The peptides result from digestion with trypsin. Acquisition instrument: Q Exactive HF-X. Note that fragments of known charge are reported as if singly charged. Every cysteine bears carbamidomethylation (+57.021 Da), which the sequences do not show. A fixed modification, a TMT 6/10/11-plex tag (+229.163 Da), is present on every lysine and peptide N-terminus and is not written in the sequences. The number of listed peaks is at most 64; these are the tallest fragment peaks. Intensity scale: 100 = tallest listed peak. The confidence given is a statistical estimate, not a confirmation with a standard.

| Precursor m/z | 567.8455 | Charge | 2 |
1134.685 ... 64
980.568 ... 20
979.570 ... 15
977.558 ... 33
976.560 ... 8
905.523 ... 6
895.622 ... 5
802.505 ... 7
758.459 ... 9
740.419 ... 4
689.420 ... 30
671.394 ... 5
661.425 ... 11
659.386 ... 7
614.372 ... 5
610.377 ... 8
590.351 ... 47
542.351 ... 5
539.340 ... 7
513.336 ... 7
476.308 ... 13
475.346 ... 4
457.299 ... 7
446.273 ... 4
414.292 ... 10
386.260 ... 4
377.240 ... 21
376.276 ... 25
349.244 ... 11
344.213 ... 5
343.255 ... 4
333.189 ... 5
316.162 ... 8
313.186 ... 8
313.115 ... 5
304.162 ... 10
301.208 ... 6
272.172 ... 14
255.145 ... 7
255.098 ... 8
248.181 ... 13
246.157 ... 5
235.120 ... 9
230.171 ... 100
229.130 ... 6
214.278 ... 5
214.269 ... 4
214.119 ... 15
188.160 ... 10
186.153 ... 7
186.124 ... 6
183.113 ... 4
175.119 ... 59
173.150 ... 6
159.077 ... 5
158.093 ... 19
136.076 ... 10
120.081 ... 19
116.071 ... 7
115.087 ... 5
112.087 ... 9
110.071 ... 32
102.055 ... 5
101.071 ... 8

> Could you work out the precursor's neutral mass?
The calculation (m/z − 1.00728) × 2 returns 1133.676 Da.

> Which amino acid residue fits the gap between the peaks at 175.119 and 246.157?
It works out to 71.038, which fits alanine (A) (residue mass 71.037).

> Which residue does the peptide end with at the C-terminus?
R = arginine.

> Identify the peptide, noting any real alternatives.
FVNVISAR, 99%

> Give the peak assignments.
immonium R-NH3 112.087
immonium F 120.081
y1-NH3 158.093
y1 175.119
y2-NH3 229.130
intact tag 230.171
y2 246.157
int VNV 313.186
y3-NH3 316.162
y3 333.189
a1 349.244
b1 377.240
y4 446.273
b2 476.308
b3 590.351
y6 659.386
a4 661.425
b4 689.420
y7 758.459
b5 802.505
parent 1134.685

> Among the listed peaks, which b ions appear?
b1, b2, b3, b4 and b5.

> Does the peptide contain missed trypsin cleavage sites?
There are none.

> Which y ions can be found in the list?
y1, y2, y3, y4, y6 and y7.